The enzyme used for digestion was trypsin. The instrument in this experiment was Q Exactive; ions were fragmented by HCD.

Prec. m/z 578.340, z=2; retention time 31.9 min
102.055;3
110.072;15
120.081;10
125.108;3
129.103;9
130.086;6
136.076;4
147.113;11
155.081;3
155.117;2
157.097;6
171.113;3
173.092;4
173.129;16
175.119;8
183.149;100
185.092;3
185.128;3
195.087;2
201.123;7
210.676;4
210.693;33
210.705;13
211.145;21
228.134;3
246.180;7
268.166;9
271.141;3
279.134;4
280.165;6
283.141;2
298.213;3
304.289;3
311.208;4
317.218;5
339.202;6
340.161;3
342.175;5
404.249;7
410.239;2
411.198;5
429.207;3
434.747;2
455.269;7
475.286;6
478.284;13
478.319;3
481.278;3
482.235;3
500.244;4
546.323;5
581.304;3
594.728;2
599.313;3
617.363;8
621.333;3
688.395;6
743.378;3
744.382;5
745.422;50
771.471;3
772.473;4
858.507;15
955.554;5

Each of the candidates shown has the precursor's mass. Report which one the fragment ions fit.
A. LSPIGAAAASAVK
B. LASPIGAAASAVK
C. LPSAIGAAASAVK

It's A: LSPIGAAAASAVK. Tally of matched b and y ions: 13 for A, 8 for B and 9 for C.

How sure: confident, 99%
What each peak is:
147.113: y1 +K
246.180: y2 +V
317.218: y3 +A
404.249: y4 +S
475.286: y5 +A
546.323: y6 +A
617.363: y7 +A
688.395: y8 +A
745.422: y9 +G
858.507: y10 +I
955.554: y11 +P
478.284: y11(2+)
201.123: b2 +LS
129.103: y1-H2O
130.086: y1-NH3
280.165: b3-H2O
173.129: a2
268.166: int PIG
271.141: int GAAA
339.202: int PIGA
410.239: int PIGAA
481.278: int PIGAAA